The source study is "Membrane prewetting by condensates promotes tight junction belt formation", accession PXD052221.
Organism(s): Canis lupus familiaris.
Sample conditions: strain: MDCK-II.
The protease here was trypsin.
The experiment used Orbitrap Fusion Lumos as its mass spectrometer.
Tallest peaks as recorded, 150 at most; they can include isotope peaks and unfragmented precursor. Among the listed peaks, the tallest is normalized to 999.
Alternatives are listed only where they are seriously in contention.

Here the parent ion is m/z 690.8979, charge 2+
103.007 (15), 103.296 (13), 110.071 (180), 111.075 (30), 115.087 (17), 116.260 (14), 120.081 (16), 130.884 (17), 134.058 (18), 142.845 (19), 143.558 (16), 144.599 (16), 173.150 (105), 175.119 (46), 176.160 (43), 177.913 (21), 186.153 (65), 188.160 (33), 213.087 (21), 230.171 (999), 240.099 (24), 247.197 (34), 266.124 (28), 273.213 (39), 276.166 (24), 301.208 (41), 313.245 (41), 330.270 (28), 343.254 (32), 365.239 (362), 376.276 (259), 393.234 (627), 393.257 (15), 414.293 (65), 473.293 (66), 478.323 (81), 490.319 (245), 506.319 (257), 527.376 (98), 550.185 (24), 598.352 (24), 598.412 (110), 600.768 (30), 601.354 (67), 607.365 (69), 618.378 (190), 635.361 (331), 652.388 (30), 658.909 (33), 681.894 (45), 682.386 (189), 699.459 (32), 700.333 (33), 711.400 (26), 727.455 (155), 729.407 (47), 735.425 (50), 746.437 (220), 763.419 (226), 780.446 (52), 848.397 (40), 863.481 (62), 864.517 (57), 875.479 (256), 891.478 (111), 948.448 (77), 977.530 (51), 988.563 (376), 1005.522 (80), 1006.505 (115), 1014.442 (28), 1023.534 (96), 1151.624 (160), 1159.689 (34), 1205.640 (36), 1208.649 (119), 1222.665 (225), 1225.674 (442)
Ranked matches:
1) VRHLEQQNK[+229.1629] (0.99)
Modifications: a TMT 6/10/11-plex tag on K9
Molecular formula: C56[13C]4H102N19[15N]O17
Calculated mass: 1379.7836 Da
Matched intensity: 65%
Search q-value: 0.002
Assigned peaks: 376.276 [y1 +K[+229.1629]], 490.319 [y2 +N], 618.378 [y3 +Q], 746.437 [y4 +Q], 875.479 [y5 +E], 988.563 [y6 +L], 393.234 [b3 +VRH], 506.319 [b4 +L], 635.361 [b5 +E], 763.419 [b6 +Q], 891.478 [b7 +Q], 1005.522 [b8 +N], 473.293 [y2-17], 601.354 [y3-17], 729.407 [y4-17], 365.239 [a3], 478.323 [a4], 607.365 [a5], 735.425 [a6], 863.481 [a7], 977.530 [a8], 681.894 [p-18(2+)], 682.386 [p-17(2+)], 110.071 [immonium H], 230.171 [intact tag], 111.075 [immonium H isotope]